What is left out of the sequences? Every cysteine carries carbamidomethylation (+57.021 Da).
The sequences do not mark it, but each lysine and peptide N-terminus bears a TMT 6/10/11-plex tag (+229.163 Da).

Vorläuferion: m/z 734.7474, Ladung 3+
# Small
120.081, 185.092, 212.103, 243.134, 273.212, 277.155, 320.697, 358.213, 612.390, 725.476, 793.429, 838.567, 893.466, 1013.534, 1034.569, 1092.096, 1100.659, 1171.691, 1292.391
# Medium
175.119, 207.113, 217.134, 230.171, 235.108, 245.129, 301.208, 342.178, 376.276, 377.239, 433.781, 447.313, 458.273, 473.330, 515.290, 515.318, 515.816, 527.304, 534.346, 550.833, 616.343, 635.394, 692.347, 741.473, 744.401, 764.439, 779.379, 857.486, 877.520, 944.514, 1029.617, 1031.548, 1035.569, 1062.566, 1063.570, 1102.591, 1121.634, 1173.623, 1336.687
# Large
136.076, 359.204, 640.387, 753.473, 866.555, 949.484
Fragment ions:
175.119	y1
359.204	y3
458.273	y4
515.290	y5
944.514	y9
1031.548	y10
1102.591	y11
1173.623	y12
1336.687	y13
301.208	b1
527.304	b3
640.387	b4
753.473	b5
866.555	b6
1029.617	b7
1100.659	b8
1171.691	b9
342.178	y3-NH3
1013.534	y10-H2O
273.212	a1
612.390	a4
725.476	a5
185.092	int PS
207.113	int YA-CO
235.108	int YA
243.134	int EL
277.155	int IY
136.076	imm(Y)
230.171	intact tag
Ranking:
1) APELLIYAASTLQSGVPSR - very high
Modifications: only the fixed ones | Share of listed intensity explained: 61% | From protein: Immunoglobulin kappa variable 1D-8 (IGKV1D-8, A0A087WSZ0) | Protein positions: 65-83 | Taxon: Homo sapiens

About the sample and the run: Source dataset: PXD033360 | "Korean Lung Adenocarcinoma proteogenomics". The sample under study is from Homo sapiens. Recorded for this sample: material: lung tissue; clinical group: never-smoker lung adenocarcinoma without EGFR or ALK alteration; extract: tryptic peptides, high-pH reversed-phase fraction, global proteome; fraction: 1. The digest was prepared with trypsin. Instrument = Q Exactive; fragmentation = HCD.